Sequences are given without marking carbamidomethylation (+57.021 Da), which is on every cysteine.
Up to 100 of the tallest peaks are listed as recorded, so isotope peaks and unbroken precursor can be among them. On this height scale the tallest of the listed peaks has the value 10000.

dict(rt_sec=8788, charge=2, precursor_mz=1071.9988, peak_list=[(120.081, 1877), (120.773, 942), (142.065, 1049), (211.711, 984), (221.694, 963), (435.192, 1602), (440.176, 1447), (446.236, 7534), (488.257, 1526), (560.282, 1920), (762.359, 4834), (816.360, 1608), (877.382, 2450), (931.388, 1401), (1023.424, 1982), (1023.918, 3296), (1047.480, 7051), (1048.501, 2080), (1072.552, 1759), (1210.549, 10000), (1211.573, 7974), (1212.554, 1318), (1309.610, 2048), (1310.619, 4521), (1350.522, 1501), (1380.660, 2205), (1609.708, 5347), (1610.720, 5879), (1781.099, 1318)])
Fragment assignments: 446.236 y4, 560.282 y5, 762.359 y7, 877.382 y8, 1047.480 y10, 1210.549 y11, 1309.610 y12, 1380.660 y13, 1609.708 y15, 435.192 b4, 816.360 b8-H2O, 120.081 immonium F, 1610.720 y15 iso1
Best hit: ETFGVN[Deamidated]NAVYGIDAMNPSSR
How sure: 0.55
Other possibilities: ETFGVNN[Deamidated]AVYGIDAMNPSSR, 0.40
The fragments leave the site open.
Measured neutral mass: 2141.983 Da

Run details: Sample species: Homo sapiens. Sample details: material: cell line. For digestion, trypsin was used. Ions fragmented via HCD.